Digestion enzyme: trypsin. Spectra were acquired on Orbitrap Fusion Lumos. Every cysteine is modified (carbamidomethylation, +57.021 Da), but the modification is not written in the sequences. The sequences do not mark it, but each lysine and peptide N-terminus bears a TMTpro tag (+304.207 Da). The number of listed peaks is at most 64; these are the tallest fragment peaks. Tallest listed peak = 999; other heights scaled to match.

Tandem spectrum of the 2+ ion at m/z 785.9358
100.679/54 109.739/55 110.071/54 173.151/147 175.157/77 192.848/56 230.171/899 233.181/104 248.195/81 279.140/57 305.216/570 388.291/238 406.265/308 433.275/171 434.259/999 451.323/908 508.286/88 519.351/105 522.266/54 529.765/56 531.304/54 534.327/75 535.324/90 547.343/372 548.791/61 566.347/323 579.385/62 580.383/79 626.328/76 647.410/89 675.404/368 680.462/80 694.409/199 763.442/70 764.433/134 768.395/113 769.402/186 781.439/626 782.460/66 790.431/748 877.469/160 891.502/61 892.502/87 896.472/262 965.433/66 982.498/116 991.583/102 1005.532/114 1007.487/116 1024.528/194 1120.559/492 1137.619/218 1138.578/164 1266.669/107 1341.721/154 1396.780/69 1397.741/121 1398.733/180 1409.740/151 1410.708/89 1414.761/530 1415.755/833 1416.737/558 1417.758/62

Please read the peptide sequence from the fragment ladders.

Precursor m/z 785.9358 at 2+ works out to 1569.857 Da neutral mass.

The y ladder begins at 19.018 (water plus a proton) and is read from the C-terminus:
y1 451.323: +432.305 = K(+304.21)
y2 566.347: +115.024 = D
y3 694.409: +128.062 = Q
y4 781.439: +87.030 = S
y5 896.472: +115.033 = D
y6 1024.528: +128.056 = Q
y7 1137.619: +113.091 = L/I
Spacing between the final y ion and MH+: 433.25 = E with the terminal +304.21

b-ion ladder, read starting at the N-terminus, from a single proton (1.007):
b1 434.259: +433.252 = E with the terminal +304.21
b2 547.343: +113.084 = L/I
b3 675.404: +128.061 = Q
b4 790.431: +115.027 = D
b5 877.469: +87.038 = S
b6 1005.532: +128.063 = Q
b7 1120.559: +115.027 = D
MH+ minus water minus the last b ion: 432.29 = K(+304.21)

The peptide comes out as ELQDSQDK, calculated mass 1569.850 Da. The masses do not tell L from I, so that choice is not read from the ladders.

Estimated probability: 99%
Peak assignments: {"434.259": "b1", "451.323": "y1", "790.431": "b4", "781.439": "y4", "305.216": "cleaved tag", "1120.559": "b7", "547.343": "b2", "675.404": "b3", "566.347": "y2", "406.265": "a1", "896.472": "y5", "1137.619": "y7", "694.409": "y3", "1024.528": "y6", "877.469": "b5", "1005.532": "b6", "519.351": "a2", "647.410": "a3", "763.442": "y4-18"}